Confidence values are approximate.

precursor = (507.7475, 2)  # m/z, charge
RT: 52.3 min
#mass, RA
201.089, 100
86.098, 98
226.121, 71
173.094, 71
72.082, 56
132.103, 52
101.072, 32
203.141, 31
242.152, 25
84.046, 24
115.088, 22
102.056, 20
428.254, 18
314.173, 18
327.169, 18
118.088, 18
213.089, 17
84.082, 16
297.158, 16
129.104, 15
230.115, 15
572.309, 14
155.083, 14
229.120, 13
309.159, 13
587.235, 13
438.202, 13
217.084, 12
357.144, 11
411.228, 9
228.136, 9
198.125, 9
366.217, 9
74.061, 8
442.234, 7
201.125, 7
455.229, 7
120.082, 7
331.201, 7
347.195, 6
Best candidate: AESSPDPQAL (near certain, 99%)
Modified residues: none; Calculated mass: 1013.4666 Da; Precursor mass error: +13.7 ppm; Matched intensity: 68%; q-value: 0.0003; Protein: Bromodomain adjacent to zinc finger domain protein 2A (BAZ2A, Q9UIF9); Position in protein: 1313-1322; Protein's organism: Homo sapiens; Residues the ladder does not order: A1-E2, S3-D6
Peak annotations:
132.103  y1 +L
203.141  y2 +A
331.201  y3 +Q
428.254  y4 +P
201.089  b2 +AE
587.235  b6
314.173  y3-NH3
411.228  y4-NH3
357.144  b4-H2O
173.094  a2
198.125  int. PQ-CO
213.089  int. PD
217.084  int. ES
226.121  int. PQ
297.158  int. PQA
438.202  int. PDPQ
84.046  imm E-H2O
86.098  imm L/I
101.072  imm Q
102.056  imm E

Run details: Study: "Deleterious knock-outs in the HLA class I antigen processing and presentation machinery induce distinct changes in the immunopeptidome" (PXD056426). Origin (species): Homo sapiens. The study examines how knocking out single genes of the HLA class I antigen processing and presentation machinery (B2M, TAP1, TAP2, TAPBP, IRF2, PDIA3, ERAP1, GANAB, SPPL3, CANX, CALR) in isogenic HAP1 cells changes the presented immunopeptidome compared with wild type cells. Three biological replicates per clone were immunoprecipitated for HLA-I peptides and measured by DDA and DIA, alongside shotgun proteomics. The sample: strain: HAP1; material: cultured cells; extract: HLA class I immunopeptides (W6/32 immunoprecipitation). Take into account that no protease digestion was applied to these peptides. The fragmentation method was HCD, and the measurements were made on Q Exactive HF.